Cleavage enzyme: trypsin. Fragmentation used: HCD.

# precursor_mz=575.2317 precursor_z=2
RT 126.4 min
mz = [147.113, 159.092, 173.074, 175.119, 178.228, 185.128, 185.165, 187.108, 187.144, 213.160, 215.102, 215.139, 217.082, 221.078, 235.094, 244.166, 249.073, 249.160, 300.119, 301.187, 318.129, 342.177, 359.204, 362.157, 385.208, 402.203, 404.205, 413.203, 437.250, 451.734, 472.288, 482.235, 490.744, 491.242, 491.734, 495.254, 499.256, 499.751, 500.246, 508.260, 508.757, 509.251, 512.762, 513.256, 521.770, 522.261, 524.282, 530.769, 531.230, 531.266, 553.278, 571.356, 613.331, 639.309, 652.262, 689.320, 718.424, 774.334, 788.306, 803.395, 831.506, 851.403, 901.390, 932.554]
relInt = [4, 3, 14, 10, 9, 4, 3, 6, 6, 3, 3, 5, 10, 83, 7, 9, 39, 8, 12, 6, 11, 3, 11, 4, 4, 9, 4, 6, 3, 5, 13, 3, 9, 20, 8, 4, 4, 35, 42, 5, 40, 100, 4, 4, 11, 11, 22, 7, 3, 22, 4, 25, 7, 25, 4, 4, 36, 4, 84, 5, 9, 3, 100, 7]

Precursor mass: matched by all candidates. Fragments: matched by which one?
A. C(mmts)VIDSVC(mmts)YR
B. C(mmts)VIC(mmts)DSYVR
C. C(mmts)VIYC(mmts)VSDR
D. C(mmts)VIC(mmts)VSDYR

Best fit: B
Tally of matched b and y ions: 5 for A, 8 for B, 5 for C and 6 for D.

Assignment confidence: almost certain, 99%
Fragment assignments:
- y1, 175.119
- a2, 221.078
- b2, 249.073
- b3, 362.157
- y3, 437.250
- y4, 524.282
- y5, 639.309
- y6, 788.306
- y7, 901.390